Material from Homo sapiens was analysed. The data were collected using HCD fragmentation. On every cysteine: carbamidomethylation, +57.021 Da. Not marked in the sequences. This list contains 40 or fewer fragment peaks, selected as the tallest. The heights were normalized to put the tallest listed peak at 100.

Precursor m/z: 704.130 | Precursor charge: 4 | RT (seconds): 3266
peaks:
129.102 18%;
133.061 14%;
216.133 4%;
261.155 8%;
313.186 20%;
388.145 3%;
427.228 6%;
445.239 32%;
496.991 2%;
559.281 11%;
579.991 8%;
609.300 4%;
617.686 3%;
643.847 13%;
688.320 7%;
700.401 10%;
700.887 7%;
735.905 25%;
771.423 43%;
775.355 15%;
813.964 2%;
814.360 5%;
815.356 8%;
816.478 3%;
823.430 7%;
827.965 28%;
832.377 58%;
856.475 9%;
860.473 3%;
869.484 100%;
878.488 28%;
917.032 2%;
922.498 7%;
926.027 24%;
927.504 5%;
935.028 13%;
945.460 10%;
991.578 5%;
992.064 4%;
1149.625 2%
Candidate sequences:
1. VGSHDLTLVNLHLAALTLLGSENPSKN: 0.90
Mods: none
Molecular formula: C123H205N35O40
Calculated mass: 2812.5083 Da
Protein match: Endonuclease/exonuclease/phosphatase family domain-containing protein 1 (EEPD1, Q7L9B9)
Protein positions: 393-419
Organism: Homo sapiens
Observed mass: 2812.491 Da
Order taken from the database: V1-L6, T7-L8, N10-L11, L13-A14, P24-S25
Fragment assignments: 129.10 is a2 | 133.06 is y1 | 216.13 is a3 | 261.16 is y2 | 313.19 is internal-PSK | 388.15 is internal-GSEN | 427.23 is y4-H2O | 445.24 is y4 | 559.28 is y5 | 609.30 is b6 | 643.85 is b12 2+ | 688.32 is y6 | 735.91 is b14 2+ | 771.42 is b15 2+ | 775.36 is y7 | 814.36 is y8-H2O | 815.36 is y8-NH3 | 823.43 is b8 | 827.97 is b16 2+ | 832.38 is y8 | 869.48 is b17-H2O 2+ | 878.49 is b17 2+ | 922.50 is b9 | 926.03 is b18-H2O 2+ | 935.03 is b18 2+ | 945.46 is y9 | 991.58 is b19 2+ | 1149.63 is b11